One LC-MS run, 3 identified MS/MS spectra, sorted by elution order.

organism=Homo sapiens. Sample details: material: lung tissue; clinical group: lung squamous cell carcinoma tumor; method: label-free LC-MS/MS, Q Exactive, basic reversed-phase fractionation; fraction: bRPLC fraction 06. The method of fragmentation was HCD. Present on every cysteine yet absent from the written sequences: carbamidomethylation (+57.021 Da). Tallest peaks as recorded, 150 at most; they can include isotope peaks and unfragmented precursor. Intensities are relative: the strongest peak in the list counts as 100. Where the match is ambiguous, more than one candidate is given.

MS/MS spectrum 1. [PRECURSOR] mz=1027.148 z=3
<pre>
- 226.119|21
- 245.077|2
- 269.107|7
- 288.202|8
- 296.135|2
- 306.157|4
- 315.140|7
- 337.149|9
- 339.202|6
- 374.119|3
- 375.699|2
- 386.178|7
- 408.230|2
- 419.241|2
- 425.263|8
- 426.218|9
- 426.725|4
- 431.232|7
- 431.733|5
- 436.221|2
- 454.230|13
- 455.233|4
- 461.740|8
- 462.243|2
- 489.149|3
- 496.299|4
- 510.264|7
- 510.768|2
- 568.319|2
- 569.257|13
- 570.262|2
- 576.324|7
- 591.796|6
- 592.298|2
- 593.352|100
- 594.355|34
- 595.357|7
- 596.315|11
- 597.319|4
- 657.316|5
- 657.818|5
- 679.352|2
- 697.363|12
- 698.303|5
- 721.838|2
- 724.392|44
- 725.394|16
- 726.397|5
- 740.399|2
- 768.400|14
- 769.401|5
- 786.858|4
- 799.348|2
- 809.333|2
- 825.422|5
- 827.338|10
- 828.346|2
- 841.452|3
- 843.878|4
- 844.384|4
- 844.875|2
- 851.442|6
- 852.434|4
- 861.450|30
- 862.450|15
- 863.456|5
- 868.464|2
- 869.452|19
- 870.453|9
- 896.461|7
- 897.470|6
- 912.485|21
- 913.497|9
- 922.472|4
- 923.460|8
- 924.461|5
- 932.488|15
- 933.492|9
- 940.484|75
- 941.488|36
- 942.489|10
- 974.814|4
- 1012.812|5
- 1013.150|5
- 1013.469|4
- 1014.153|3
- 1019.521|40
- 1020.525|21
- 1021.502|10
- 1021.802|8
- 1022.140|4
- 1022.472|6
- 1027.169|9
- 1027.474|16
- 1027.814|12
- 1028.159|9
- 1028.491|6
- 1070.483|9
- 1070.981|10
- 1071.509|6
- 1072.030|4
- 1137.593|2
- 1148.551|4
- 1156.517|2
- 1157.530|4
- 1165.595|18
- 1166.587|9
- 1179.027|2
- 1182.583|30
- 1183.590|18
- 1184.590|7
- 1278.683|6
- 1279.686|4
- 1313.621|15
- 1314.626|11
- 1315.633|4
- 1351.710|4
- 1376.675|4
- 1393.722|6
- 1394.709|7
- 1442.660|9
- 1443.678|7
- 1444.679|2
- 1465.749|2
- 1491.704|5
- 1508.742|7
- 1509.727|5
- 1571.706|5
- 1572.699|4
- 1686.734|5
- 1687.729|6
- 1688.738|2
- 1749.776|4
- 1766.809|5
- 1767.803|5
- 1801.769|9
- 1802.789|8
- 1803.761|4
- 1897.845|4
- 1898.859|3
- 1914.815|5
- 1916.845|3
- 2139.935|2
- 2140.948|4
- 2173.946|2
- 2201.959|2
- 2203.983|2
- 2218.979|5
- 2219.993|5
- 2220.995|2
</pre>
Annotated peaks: 226.119: internal-PQ | 245.077: internal-DE | 269.107: internal-HM | 288.202: y2 | 296.135: internal-SAH | 306.157: internal-PAH | 315.140: b2 | 339.202: internal-PQL | 374.119: internal-DEE | 375.699: b7-18(2+) | 386.178: b3 | 408.230: y3-17 | 419.241: internal-PAHL | 425.263: y3 | 426.218: b8-18(2+) | 431.232: y7(2+) | 431.733: y7(2+) M+1 | 454.230: internal-PQLD | 455.233: internal-PQLD M+1 | 461.740: b9-18(2+) | 462.243: b9-18(2+) M+1 | 489.149: internal-DDEE | 496.299: y4 | 510.264: y9(2+) | 510.768: y9(2+) M+1 | 568.319: a5 | 569.257: internal-PQLDD | 570.262: internal-PQLDD M+1 | 576.324: y5-17 | 591.796: y10(2+) | 592.298: y10(2+) M+1 | 593.352: y5 | 594.355: y5 M+1 | 595.357: y5 M+2 | 596.315: b5 | 597.319: b5 M+1 | 657.316: y11(2+) | 657.818: y11(2+) M+1 | 679.352: b6-18 | 697.363: b6 | 698.303: internal-PQLDDE | 721.838: y12(2+) | 724.392: y6 | 725.394: y6 M+1 | 726.397: y6 M+2 | 740.399: a7 | 768.400: b7 | 769.401: b7 M+1 | 841.452: a8 | 843.878: y14(2+) | 844.384: y14(2+) M+1 | 851.442: b8-18 | 861.450: y7 | 862.450: y7 M+1 | 863.456: y7 M+2 | 869.452: b8 | 870.453: b8 M+1 | 912.485: a9 | 922.472: b9-18 | 923.460: b9-17 | 924.461: b9-17 M+1 | 932.488: y8 | 933.492: y8 M+1 | 940.484: b9 | 941.488: b9 M+1 | 942.489: b9 M+2 | 1019.521: y9 | 1020.525: y9 M+1 | 1070.483: y18(2+) | 1070.981: y18(2+) M+1 | 1156.517: y20(2+) | 1165.595: b11 | 1182.583: y10 | 1183.590: y10 M+1 | 1184.590: y10 M+2 | 1278.683: b12 | 1279.686: b12 M+1 | 1313.621: y11 | 1314.626: y11 M+1 | 1315.633: y11 M+2 | 1376.675: b13-17 | 1393.722: b13 | 1442.660: y12 | 1491.704: b14-17 | 1508.742: b14 | 1571.706: y13 | 1572.699: y13 M+1 | 1686.734: y14 | 1687.729: y14 M+1 | 1688.738: y14 M+2 | 1749.776: b16-17 | 1766.809: b16 | 1767.803: b16 M+1 | 1801.769: y15 | 1897.845: b17 | 1898.859: b17 M+1 | 2139.935: y18 | 2140.948: y18 M+1 | 2201.959: b20-17 | 2218.979: b20 | 2219.993: b20 M+1 | 2220.995: b20 M+2
Peptide call: (carb)-DRAPLTATAPQLDDEEMYSAHMPAHLR
Match confidence: confident, 99%

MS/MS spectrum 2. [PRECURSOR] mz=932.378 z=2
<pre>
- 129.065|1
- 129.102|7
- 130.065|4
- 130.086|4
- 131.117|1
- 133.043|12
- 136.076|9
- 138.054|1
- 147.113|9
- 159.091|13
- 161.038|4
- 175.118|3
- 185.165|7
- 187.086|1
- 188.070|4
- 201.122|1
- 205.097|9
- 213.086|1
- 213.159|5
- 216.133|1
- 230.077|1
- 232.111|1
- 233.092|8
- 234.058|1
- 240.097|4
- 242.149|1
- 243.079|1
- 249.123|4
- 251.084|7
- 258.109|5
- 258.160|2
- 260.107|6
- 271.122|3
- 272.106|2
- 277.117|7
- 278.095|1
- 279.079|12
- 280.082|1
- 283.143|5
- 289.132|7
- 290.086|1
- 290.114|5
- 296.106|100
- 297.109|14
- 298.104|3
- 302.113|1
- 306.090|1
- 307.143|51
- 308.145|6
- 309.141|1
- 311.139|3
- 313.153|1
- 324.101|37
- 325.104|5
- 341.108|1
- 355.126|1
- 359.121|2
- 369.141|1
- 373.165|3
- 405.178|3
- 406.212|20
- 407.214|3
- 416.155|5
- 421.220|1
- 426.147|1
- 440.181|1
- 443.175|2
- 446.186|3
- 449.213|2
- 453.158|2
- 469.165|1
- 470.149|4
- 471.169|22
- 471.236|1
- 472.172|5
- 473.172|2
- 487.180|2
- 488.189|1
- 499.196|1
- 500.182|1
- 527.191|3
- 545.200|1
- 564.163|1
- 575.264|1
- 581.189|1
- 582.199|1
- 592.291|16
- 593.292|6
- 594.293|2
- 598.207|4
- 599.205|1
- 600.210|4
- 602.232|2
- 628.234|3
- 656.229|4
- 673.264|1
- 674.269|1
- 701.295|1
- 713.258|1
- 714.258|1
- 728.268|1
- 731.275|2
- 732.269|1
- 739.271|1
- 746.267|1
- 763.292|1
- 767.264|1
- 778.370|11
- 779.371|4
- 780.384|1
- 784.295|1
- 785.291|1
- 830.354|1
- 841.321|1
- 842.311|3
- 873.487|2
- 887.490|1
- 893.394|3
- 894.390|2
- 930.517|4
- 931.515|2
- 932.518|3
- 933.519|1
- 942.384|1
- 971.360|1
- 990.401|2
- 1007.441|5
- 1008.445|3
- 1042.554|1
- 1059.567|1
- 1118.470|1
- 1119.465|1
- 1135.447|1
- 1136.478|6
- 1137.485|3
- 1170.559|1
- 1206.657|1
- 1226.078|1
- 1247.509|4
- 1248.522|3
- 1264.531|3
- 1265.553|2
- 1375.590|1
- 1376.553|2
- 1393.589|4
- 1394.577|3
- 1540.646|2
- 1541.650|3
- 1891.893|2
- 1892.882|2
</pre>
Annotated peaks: 129.102: y1-18 | 130.086: y1-17 | 133.043: a1 | 136.076: Imm-Y | 147.113: y1 | 159.091: Imm-W | 230.077: internal-ND | 232.111: internal-VC-28 | 240.097: internal-EQ-18 | 249.123: internal-FE-28 | 258.109: internal-EQ | 260.107: internal-VC | 277.117: internal-FE | 283.143: internal-YF-28 | 289.132: y2-18 | 290.114: y2-17 | 296.106: a2 | 297.109: a2 M+1 | 302.113: internal-DW | 306.090: b2-18 | 307.143: y2 | 308.145: y2 M+1 | 311.139: internal-YF | 324.101: b2 | 325.104: b2 M+1 | 341.108: internal-END-18 | 359.121: internal-END | 373.165: internal-WW | 405.178: internal-FEQ | 406.212: y3 | 407.214: y3 M+1 | 416.155: internal-NDW | 440.181: internal-YFE | 443.175: a3 | 446.186: internal-WVC | 453.158: b3-18 | 471.169: b3 | 472.172: b3 M+1 | 473.172: b3 M+2 | 487.180: internal-QEND | 488.189: internal-DWW | 545.200: internal-ENDW | 575.264: y4-17 | 592.291: y4 | 593.292: y4 M+1 | 594.293: y4 M+2 | 600.210: b4 | 602.232: internal-NDWW | 728.268: b5 | 778.370: y5 | 779.371: y5 M+1 | 893.394: y6 | 894.390: y6 M+1 | 971.360: b7 | 990.401: y7-17 | 1007.441: y7 | 1008.445: y7 M+1 | 1118.470: y8-18 | 1119.465: y8-17 | 1136.478: y8 | 1137.485: y8 M+1 | 1247.509: y9-17 | 1248.522: y9-17 M+1 | 1264.531: y9 | 1376.553: y10-17 | 1393.589: y10 | 1540.646: y11 | 1541.650: y11 M+1
Peptide call: CYFEQENDWWVCK
Match confidence: confident, 99%

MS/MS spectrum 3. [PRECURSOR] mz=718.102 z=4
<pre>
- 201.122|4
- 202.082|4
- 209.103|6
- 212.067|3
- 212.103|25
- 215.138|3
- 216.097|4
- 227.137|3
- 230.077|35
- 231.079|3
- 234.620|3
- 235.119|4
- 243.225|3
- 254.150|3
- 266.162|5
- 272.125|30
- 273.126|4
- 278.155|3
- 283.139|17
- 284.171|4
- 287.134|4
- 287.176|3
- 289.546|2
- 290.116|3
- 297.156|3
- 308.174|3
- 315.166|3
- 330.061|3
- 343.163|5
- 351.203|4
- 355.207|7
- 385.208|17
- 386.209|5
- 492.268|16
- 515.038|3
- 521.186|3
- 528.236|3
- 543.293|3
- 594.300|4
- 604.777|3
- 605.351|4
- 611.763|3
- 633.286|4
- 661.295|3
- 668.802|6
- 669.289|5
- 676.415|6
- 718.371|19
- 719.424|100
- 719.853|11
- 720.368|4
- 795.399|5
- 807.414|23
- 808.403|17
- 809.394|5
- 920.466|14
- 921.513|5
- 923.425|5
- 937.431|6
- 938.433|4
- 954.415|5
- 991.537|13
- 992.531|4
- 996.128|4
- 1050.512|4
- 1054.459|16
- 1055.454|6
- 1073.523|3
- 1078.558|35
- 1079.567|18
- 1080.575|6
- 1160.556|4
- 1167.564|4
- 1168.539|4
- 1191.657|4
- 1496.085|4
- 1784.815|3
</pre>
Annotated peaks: 202.082: a2 | 212.067: b2-18 | 230.077: b2 | 231.079: b2 M+1 | 266.162: y2-18 | 283.139: internal-PNA | 284.171: y2 | 287.134: internal-TNA | 308.174: internal-VAH | 315.166: a3 | 343.163: b3 | 355.207: y3 | 492.268: y4 | 605.351: y5 | 633.286: b12(2+) | 720.368: y6 | 807.414: y7 | 809.394: y23(3+) | 991.537: y9 | 992.531: y9 M+1 | 1078.558: y10 | 1079.567: y10 M+1 | 1080.575: y10 M+2 | 1191.657: y11
Peptide call: (carb)-DALTNAVAHVDDMPNALSALSDLHAHK
Match confidence: confident, 99%